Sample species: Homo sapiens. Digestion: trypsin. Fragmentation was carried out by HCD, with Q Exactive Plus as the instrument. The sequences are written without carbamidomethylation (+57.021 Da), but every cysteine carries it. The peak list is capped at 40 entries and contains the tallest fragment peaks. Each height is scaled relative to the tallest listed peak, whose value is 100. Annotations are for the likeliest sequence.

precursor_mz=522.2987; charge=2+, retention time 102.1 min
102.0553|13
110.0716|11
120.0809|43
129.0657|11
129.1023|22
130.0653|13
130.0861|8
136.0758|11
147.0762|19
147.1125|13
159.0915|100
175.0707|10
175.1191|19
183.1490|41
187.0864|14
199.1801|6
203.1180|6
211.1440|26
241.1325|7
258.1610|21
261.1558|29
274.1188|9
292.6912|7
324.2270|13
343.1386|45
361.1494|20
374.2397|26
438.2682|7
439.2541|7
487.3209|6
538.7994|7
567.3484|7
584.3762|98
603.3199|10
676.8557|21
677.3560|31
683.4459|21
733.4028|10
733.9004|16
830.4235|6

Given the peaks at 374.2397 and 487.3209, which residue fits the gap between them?
Delta = 113.0812; match: leucine or isoleucine (L/I) (residue mass 113.0841).

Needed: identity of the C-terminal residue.
Lysine (K).

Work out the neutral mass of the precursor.
Result 1042.583 Da; calc: (m/z − 1.00728) × 2.

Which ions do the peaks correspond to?
147.1125 is y1 +K, 261.1558 is y2 +N, 374.2397 is y3 +L, 487.3209 is y4 +L, 584.3762 is y5 +P, 292.6912 is y5^2, 683.4459 is y6 +V, 175.0707 is b2 +SS, 361.1494 is b3 +W, 129.1023 is y1-H2O, 130.0861 is y1-NH3, 567.3484 is y5-NH3, 343.1386 is b3-H2O, 147.0762 is a2, 183.1490 is internal-PL-CO, 211.1440 is internal-PL, 274.1188 is internal-SW, 324.2270 is internal-PLL, 438.2682 is internal-PLLN, 159.0915 is imm(W)

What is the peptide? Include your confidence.
  SSWVPLLNK - 0.99

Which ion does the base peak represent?
The peak at m/z 159.0915 is the ion imm(W), which here means the immonium ion of tryptophan.

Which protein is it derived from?
Secreted frizzled-related protein 1 (SFRP1, Q8N474), residues 95 to 103.